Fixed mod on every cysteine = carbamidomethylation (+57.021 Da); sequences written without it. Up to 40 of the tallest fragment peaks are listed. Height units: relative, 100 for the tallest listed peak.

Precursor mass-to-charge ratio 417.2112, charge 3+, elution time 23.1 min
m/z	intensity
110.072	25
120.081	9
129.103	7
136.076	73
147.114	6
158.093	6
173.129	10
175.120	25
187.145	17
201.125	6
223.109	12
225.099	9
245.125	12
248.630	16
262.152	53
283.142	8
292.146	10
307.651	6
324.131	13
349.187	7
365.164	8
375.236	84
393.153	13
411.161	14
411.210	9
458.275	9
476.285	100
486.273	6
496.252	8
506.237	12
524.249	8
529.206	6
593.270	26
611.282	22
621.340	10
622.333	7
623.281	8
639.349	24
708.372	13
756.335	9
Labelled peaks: 175.12 = y1 +R | 262.15 = y2 +S | 375.24 = y3 +L | 476.29 = y4 +T | 639.35 = y5 +Y | 324.13 = b3 +GQ(deam)H | 411.16 = b4 +S | 524.25 = b5 +I | 611.28 = b6 +S | 158.09 = y1-NH3 | 245.13 = y2-NH3 | 458.28 = y4-H2O | 621.34 = y5-H2O | 708.37 = y6-H2O | 393.15 = b4-H2O | 506.24 = b5-H2O | 593.27 = b6-H2O | 756.34 = b7-H2O | 496.25 = a5 | 411.21 = prec-H2O+++ | 173.13 = int SI-CO | 201.13 = int SI | 225.10 = int HS | 110.07 = imm. H | 136.08 = imm. Y
Likeliest peptide: GQ(deam)HSISYTLSR (prob. 0.99)
Precursor mass error: +1.5 ppm
Explained intensity: 82%
Backbone bonds with an ion: 8 of 10

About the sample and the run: The sample was sourced from Homo sapiens. The proteins were cleaved with trypsin. The fragmentation method was HCD.